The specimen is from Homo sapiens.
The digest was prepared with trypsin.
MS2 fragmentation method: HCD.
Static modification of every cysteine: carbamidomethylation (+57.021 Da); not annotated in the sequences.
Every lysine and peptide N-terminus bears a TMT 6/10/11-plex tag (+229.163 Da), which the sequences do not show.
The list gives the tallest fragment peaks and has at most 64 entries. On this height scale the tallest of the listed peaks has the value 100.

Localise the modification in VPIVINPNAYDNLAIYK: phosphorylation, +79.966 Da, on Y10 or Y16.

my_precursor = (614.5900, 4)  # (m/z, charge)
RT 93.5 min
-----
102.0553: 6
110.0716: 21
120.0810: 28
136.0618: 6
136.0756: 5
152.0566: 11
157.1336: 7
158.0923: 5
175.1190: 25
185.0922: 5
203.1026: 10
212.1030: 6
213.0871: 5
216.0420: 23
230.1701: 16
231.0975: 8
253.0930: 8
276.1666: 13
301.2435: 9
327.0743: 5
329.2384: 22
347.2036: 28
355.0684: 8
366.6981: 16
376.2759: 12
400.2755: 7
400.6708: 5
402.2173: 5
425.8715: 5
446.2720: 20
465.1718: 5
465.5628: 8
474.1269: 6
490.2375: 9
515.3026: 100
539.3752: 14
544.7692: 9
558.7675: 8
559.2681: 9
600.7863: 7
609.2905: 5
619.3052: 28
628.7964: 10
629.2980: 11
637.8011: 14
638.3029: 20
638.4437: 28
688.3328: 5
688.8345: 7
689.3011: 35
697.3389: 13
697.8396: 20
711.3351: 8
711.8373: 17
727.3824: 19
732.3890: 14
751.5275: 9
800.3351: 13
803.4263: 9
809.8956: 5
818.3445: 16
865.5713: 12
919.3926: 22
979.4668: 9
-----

The modification is assigned to Y16: VPIVINPNAYDNLAIY[+79.9663]K. Modification at Y16 explains y3++ at 366.6981, y2 at 619.3052 and y3 at 732.3890; modification at Y10 does not.

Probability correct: 99%
Peaks accounted for: y1 +K = 376.28 | y2 +Y[+79.9663] = 619.31 | y3 +I = 732.39 | y3++ = 366.70 | y4 +A = 803.43 | y4++ = 402.22 | b1 +V = 329.24 | b3 +PI = 539.38 | b4 +V = 638.44 | b5 +I = 751.53 | b6 +N = 865.57 | a1 = 301.24 | imm Y = 136.08 | imm Y(ph) = 216.04 | intact tag = 230.17